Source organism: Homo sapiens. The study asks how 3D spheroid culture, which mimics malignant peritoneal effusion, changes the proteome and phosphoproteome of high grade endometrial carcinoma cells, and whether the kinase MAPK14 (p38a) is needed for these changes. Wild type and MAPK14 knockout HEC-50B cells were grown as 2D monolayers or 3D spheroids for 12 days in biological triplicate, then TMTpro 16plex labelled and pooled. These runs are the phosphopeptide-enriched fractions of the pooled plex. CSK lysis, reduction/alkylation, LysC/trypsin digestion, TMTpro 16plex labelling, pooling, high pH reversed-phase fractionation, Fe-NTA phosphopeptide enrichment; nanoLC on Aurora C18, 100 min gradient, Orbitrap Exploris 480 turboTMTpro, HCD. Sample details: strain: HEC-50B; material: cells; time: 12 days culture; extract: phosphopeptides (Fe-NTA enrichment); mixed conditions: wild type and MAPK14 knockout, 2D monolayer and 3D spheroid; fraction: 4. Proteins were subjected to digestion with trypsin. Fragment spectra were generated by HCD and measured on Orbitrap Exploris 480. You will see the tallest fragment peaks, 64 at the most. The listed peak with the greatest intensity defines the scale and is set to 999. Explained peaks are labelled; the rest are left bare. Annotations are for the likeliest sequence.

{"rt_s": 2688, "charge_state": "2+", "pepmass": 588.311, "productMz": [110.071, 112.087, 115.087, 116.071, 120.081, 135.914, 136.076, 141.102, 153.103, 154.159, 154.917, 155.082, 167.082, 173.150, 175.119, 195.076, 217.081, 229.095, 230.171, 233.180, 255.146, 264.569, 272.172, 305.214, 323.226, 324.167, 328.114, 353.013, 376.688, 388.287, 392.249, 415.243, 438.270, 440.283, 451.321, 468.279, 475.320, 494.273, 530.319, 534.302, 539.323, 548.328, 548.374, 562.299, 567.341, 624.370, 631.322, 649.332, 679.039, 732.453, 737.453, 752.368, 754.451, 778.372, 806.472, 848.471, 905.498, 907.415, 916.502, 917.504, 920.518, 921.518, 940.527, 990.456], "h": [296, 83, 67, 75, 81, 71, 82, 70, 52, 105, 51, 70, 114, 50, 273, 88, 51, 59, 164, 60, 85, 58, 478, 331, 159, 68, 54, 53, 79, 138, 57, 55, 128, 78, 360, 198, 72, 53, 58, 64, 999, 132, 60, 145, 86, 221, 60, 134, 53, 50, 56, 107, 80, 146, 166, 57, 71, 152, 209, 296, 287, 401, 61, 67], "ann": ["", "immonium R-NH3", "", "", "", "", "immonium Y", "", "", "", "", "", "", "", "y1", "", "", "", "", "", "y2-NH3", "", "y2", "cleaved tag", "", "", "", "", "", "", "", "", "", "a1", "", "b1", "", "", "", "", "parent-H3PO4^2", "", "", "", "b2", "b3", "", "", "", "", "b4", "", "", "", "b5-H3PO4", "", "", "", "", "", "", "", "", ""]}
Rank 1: [+304.2071]-YVGLS[+79.9663]PR
Estimated probability: 99%
Other candidates: none close
Molecular formula: C44[13C]7H84N11[15N]2O16P; Explained intensity: 36%; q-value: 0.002; Neutral mass: 1174.607 Da; Stretches of unproven order: none